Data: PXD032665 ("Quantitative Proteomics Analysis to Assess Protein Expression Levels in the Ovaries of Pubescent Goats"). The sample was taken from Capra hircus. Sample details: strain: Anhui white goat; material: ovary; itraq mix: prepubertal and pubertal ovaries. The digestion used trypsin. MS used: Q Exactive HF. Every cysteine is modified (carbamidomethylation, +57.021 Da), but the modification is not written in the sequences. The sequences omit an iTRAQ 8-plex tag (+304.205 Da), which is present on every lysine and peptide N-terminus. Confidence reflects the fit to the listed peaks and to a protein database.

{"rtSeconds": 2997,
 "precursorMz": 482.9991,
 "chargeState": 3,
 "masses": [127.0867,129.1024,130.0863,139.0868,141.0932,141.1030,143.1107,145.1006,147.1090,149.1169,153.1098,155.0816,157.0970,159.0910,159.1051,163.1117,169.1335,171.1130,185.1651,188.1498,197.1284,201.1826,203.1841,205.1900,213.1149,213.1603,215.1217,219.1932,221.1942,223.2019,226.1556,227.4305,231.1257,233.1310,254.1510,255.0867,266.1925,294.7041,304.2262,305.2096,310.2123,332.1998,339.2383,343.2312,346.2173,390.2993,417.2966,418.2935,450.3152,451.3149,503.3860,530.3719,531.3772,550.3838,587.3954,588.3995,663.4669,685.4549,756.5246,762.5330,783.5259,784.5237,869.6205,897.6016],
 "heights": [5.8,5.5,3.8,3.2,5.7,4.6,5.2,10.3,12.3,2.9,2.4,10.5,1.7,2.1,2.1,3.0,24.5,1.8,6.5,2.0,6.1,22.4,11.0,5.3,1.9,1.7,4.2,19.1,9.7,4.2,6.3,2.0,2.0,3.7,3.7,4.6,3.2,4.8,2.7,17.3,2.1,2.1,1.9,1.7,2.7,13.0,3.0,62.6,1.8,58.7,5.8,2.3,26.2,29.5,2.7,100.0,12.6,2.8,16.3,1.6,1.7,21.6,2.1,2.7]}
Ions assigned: 451.31 [y1], 550.38 [y2], 663.47 [y3], 762.53 [y4], 418.29 [b1], 531.38 [b2], 588.40 [b3], 685.45 [b4], 784.52 [b5], 897.60 [b6], 390.30 [a1], 503.39 [a2], 756.52 [a5], 127.09 [int(GP-CO)], 155.08 [int(GP)], 169.13 [int(PV-CO)], 171.11 [int(LG)], 185.17 [int(VL-CO)], 197.13 [int(PV)], 213.16 [int(VL)], 310.21 [int(PVL)], 305.21 [cleaved tag]
Best match: LLGPVLVK
Est. probability: 99%
PTMs: only the fixed ones
Molecular formula: C55[13C]14H123N15[15N]2O15
Calculated monoisotopic mass: 1445.9795 Da
Mass error: -2.8 ppm
Share of listed intensity explained: 68%
Bond coverage: 7 of 7
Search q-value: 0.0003
Observed mass: 1445.975 Da